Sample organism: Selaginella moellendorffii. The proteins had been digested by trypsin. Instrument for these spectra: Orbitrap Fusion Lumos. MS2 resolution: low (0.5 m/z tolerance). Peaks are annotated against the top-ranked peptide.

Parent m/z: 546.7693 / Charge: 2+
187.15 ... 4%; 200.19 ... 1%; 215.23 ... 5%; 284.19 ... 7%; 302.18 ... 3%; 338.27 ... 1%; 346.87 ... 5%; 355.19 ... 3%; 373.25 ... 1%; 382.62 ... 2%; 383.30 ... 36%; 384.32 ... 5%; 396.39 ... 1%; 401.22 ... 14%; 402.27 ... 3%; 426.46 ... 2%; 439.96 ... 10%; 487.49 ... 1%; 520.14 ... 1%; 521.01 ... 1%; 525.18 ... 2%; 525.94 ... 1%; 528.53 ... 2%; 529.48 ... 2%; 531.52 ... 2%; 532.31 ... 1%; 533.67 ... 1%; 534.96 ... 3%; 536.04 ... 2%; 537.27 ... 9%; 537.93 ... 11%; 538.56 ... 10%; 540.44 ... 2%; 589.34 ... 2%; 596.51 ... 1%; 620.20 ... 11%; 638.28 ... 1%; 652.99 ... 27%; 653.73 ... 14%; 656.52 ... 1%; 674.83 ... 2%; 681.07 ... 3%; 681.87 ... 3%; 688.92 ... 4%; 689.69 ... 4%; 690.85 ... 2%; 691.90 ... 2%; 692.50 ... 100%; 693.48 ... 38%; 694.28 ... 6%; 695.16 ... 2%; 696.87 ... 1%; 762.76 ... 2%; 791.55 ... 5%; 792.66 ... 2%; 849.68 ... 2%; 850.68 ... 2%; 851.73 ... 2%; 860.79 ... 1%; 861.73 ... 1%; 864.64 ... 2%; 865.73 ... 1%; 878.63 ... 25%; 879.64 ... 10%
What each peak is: a2 = 187.15 | b2 = 215.23 | b3-18 = 284.19 | b3 = 302.18 | y5^2 = 346.87 | b4-18 = 383.30 | b4 = 401.22 | b4 iso1 = 402.27 | y7^2 = 439.96 | precursor-18^2 = 537.93 | y5 = 692.50 | y5 iso1 = 693.48 | y6 = 791.55 | y6 iso1 = 792.66 | y7 = 878.63 | y7 iso1 = 879.64
Peptide: DVSVPEQYR (prob. 0.95)
Mods: none
Formula: C47H73N13O17
Calculated monoisotopic mass: 1091.5247 Da
Precursor mass error: -0.6 ppm
Bond coverage: 3 of 8
Precursor neutral mass: 1091.524 Da
Residues the ladder does not order: D1-V2, P5-R9